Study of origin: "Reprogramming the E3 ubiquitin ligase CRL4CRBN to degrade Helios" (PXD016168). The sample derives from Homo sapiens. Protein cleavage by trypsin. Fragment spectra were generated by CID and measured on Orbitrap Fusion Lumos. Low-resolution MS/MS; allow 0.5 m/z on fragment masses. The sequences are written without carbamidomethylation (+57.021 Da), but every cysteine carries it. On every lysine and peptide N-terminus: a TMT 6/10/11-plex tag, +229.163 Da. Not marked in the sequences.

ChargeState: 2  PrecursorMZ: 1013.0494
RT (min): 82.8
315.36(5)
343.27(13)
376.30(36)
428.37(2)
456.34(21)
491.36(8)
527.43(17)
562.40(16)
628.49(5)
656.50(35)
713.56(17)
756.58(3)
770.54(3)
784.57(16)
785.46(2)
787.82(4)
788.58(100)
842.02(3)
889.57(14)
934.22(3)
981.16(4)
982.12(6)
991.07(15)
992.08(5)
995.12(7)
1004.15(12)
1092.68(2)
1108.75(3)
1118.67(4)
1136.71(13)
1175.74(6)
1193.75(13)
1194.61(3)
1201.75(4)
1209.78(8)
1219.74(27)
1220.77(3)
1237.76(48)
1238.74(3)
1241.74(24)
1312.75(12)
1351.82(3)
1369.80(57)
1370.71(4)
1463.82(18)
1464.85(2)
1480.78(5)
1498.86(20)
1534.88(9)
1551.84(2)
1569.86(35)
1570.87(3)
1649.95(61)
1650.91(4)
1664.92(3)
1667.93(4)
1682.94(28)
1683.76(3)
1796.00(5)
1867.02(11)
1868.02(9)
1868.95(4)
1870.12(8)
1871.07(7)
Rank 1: IIAEGAN[Ammonia-loss]GPTTPEADK
Certainty: 0.70
Competing matches: other (0.30)
Assigned peaks: {"376.30": "y1", "491.36": "y2", "562.40": "y3", "788.58": "y5", "889.57": "y6", "1241.74": "y10", "1312.75": "y11", "1369.80": "y12", "1498.86": "y13", "1569.86": "y14", "1682.94": "y15", "842.02": "y15 2+", "343.27": "b1", "456.34": "b2", "527.43": "b3", "656.50": "b4", "713.56": "b5", "784.57": "b6", "1136.71": "b10", "1237.76": "b11", "1463.82": "b13", "1534.88": "b14", "1649.95": "b15", "770.54": "y5-H2O", "1351.82": "y12-H2O", "1480.78": "y13-H2O", "1551.84": "y14-H2O", "1664.92": "y15-H2O", "1118.67": "b10-H2O", "1219.74": "b11-H2O", "315.36": "a1", "428.37": "a2", "628.49": "a4", "756.58": "a6", "1108.75": "a10", "1209.78": "a11", "1004.15": "precursor-H2O 2+", "1238.74": "b11 M+1", "1370.71": "y12 M+1", "1464.85": "b13 M+1", "1570.87": "y14 M+1", "1650.91": "b15 M+1", "1683.76": "y15 M+1"}